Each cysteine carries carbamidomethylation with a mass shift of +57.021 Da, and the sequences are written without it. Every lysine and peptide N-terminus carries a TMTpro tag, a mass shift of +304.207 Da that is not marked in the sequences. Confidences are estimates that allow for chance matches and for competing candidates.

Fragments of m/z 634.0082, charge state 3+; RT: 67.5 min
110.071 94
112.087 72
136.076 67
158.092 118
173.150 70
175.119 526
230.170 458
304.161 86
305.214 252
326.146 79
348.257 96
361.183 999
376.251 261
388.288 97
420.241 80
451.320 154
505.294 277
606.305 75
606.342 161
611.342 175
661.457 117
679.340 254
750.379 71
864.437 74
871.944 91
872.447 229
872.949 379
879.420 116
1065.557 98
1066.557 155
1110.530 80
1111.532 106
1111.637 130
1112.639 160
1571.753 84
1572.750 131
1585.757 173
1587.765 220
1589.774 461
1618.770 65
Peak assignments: y1 = 175.12, y2 = 304.16, y3 = 361.18, y8(2+) = 611.34, b1 = 376.25, b4 = 679.34, b5 = 750.38, b6 = 879.42, y1-NH3 = 158.09, a1 = 348.26, imm R-NH3 = 112.09, whole tag = 305.21
Likeliest peptide: AMGDAEIKDGER (confidence 99%)
Modified residues: only the fixed ones
Calculated mass: 1899.0017 Da
Precursor mass error: +0.6 ppm
Matched intensity: 41%
Bonds covered: 7 of 11
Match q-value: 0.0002
Order taken from the database: M2-D4, I7-D9

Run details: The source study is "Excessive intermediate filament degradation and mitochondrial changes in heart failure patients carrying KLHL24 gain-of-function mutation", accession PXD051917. The sample analysed here came from Homo sapiens. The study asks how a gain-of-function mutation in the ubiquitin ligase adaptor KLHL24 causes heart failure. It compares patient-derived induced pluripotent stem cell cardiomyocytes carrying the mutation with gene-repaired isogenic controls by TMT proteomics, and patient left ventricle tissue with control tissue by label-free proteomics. enzyme=trypsin. Precursors were fragmented using HCD; instrument: Orbitrap Exploris 480.